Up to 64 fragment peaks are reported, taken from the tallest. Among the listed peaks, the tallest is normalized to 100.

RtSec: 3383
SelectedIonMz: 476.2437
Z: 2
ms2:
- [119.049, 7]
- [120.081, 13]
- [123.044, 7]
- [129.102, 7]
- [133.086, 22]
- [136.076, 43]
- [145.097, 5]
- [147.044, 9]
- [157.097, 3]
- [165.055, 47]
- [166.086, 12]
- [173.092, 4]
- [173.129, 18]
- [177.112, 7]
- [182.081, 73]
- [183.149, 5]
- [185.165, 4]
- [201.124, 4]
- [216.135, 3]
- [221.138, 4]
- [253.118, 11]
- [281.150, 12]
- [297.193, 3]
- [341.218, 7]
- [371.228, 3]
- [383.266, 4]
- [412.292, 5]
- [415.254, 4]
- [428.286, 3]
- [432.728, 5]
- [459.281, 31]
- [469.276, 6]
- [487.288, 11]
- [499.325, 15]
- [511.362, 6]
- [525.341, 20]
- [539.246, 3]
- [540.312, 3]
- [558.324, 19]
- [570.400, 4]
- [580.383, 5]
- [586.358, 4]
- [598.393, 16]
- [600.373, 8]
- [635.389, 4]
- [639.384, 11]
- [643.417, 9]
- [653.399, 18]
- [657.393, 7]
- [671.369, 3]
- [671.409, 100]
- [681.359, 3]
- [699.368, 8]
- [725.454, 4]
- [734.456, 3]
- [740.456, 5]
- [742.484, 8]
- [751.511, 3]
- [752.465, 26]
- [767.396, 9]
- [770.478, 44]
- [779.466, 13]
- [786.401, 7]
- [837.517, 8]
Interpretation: SPAKDSLSF (strong)
Mods: none
Calculated mass: 950.4709 Da
Share of listed intensity explained: 9%
Source protein: Calcium and integrin-binding protein 1 (CIB1, Q99828)
Organism: Homo sapiens
What each peak is: imm(F) = 120.081; a2 = 157.097; y1 = 166.086; y2 = 253.118; y8^2 = 432.728; a7 = 671.369; b7-H2O = 681.359; b7 = 699.368; y7 = 767.396; b8 = 786.401
Another precursor seems to contribute: SIINPPIAK (2+), giving b2 = 201.124; y4 = 428.286; y5 = 525.341; y6 = 639.384; y7 = 752.465

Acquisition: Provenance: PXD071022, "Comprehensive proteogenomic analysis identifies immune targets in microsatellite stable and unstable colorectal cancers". The sample comes from Homo sapiens. Conditions of this sample: material: primary tumor tissue (colon); clinical group: gastrointestinal stromal tumor; extract: HLA class I peptides (W6/32 immunoprecipitation). Protease: none. The mass spectrometer was Orbitrap Ascend.